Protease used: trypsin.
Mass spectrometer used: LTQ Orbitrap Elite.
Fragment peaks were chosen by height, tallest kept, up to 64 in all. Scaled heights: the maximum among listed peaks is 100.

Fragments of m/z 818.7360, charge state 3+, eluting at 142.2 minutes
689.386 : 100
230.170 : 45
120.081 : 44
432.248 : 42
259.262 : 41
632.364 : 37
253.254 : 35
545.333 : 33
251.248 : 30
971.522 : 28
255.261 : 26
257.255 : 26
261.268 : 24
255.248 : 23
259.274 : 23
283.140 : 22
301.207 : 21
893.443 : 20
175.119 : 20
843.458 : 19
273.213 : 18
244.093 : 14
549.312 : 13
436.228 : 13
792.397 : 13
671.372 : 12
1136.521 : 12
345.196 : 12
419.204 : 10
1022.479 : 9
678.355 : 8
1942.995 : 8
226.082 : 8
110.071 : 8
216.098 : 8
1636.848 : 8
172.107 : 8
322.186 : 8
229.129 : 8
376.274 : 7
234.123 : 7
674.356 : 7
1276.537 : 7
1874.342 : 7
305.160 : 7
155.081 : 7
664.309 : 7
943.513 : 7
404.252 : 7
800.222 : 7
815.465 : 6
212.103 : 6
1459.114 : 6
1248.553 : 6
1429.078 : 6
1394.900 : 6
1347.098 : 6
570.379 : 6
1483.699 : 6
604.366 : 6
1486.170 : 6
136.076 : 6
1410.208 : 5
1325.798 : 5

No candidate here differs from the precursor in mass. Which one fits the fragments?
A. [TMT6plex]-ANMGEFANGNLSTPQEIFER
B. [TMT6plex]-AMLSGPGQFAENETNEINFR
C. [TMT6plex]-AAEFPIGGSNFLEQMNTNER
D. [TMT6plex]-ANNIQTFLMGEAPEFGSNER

Pick B, [TMT6plex]-AMLSGPGQFAENETNEINFR. Looking at matched b and y ions, we get 2 for A, 17 for B, 2 for C and 2 for D.

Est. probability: 0.99
Annotated peaks: Imm-F = 120.081, GP internal = 155.081, y1 = 175.119, GPG internal = 212.103, TN internal = 216.098, EN-H2O internal = 226.082, intact tag = 230.170, EN internal = 244.093, a1 = 273.213, PGQ internal = 283.140, b1 = 301.207, y2-NH3 = 305.160, y2 = 322.186, a2 = 404.252, y3-NH3 = 419.204, b2 = 432.248, y3 = 436.228, b3 = 545.333, y4 = 549.312, a4 = 604.366, b4 = 632.364, b5-H2O = 671.372, y5 = 678.355, b5 = 689.386, y6 = 792.397, a7 = 815.465, b7 = 843.458, y7 = 893.443, b8 = 971.522, y8 = 1022.479, y9 = 1136.521, y10-NH3 = 1248.553, y12 = 1483.699